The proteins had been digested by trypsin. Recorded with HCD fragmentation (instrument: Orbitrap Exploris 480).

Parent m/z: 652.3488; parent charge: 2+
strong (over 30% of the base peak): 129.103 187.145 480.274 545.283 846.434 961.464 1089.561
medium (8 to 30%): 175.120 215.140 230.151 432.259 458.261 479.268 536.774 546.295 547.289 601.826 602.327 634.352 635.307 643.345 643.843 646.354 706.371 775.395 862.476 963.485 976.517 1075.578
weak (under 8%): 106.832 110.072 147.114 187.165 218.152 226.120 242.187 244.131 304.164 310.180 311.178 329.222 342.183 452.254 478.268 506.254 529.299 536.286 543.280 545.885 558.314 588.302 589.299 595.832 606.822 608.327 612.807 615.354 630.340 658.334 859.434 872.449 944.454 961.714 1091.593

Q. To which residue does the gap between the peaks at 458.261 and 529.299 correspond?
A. Gap of 71.038 observed, consistent with residue mass 71.037 for alanine (A).

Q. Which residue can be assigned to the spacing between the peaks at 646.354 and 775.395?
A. Difference 129.041, in line with glutamate (E) (residue mass 129.043).

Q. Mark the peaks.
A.
m/z 175.120: y1+ +R
m/z 304.164: y2+ +E
m/z 432.259: y3+ +K
m/z 547.289: y4+ +D
m/z 646.354: y5+ +V
m/z 775.395: y6+ +E
m/z 846.434: y7+ +A
m/z 961.464: y8+ +D
m/z 1089.561: y9+ +K
m/z 545.283: y9++
m/z 601.826: y10++ +L
m/z 215.140: b2+ +TL
m/z 458.261: b4+ +KD
m/z 529.299: b5+ +A
m/z 872.449: b8+ +EVD
m/z 536.774: y9-NH3++
m/z 187.145: a2+
m/z 643.345: parent-H2O++
m/z 643.843: parent-NH3++
m/z 242.187: int(LK)
m/z 244.131: int(KD)
m/z 602.327: y10++ M+1

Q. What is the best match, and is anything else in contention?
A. TLKDAEVDKER, 0.99

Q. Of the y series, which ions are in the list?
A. y1, y2, y3, y4, y5, y6, y7, y8, y9 and y10.

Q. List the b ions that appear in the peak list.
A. b2, b4, b5 and b8.

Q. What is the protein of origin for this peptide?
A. Phenylalanine--tRNA ligase beta subunit (pheT, Q728S0, Nitratidesulfovibrio vulgaris), residues 773 to 783.